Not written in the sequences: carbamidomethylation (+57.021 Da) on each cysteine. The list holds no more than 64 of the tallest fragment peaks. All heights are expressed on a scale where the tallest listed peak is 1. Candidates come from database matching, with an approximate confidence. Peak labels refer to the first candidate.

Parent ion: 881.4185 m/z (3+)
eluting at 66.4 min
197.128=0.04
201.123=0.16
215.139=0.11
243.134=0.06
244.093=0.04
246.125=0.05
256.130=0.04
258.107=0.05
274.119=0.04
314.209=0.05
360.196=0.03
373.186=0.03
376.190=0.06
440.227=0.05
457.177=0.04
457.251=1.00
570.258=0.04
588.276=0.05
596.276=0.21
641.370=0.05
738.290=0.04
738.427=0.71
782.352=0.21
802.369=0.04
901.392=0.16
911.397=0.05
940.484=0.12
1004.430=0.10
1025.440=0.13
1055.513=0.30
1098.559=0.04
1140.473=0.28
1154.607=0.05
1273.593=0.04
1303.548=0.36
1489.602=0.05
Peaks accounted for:
y4: 457.25
y7: 738.43
y10: 1055.51
b9: 901.39
internal-TV: 201.12
y9: 940.48
a2: 215.14
b2: 243.13
y6: 641.37
internal-PGFANT: 588.28
internal-EQ: 258.11
y4-NH3: 440.23
internal-QD: 244.09
y3: 360.20
internal-APGF: 373.19
Best hit: ELEQDTGGAPGFANTVDSDPALPANR
P(correct): 90%
Other possibilities: none close
Chemical formula: C111H172N32O43
Monoisotopic mass: 2641.2256 Da
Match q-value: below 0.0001
Precursor neutral mass: 2641.234 Da
Stretches of unproven order: E1-L2, E3-A9, P10-V16, S18-D19, A21-L22, A24-R26
Looks chimeric with: VSSWYDNEWGYSNR [z=2] - y5 596.28, y7 911.40, y8 1025.44, y9 1140.47

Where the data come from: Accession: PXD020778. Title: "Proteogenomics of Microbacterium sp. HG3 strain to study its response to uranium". Source organism: Microbacterium sp. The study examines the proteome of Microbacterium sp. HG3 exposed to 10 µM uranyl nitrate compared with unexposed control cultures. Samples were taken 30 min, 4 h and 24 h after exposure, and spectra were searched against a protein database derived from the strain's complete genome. The protease here was trypsin. Spectrometer: Q Exactive HF.